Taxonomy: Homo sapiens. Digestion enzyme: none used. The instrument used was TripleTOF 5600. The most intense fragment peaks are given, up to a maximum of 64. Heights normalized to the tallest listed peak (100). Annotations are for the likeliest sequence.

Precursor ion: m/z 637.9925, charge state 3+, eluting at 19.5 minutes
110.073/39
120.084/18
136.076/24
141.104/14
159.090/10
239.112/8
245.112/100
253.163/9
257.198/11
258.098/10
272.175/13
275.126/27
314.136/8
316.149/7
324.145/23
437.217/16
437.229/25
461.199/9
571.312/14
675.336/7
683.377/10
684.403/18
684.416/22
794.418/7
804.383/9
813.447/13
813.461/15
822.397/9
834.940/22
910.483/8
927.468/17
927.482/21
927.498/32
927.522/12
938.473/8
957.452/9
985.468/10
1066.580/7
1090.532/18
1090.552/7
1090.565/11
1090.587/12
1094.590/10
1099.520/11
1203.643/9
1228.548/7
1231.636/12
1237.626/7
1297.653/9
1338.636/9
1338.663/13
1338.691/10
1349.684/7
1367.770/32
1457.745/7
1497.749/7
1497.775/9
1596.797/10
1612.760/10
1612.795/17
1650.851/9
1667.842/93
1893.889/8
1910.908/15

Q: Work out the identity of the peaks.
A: 245.112 -> y2; 316.149 -> y3; 571.312 -> y5; 684.403 -> y6; 813.447 -> y7; 927.482 -> y8; 1090.552 -> y9; 1237.626 -> y10; 1338.663 -> y11; 1612.795 -> y13; 437.229 -> b3; 675.336 -> b5; 822.397 -> b6; 985.468 -> b7; 1099.520 -> b8; 1228.548 -> b9; 1497.749 -> b11; 1596.797 -> b12; 1667.842 -> b13; 804.383 -> b6-H2O; 272.175 -> a2; 794.418 -> a6; 239.112 -> int(HT); 275.126 -> int(HH); 324.145 -> int(WH); 461.199 -> int(WHH); 110.073 -> immonium H; 136.076 -> immonium Y; 159.090 -> immonium W

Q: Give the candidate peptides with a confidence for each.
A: IWHHTFYNELRVAPE
Probability: 0.99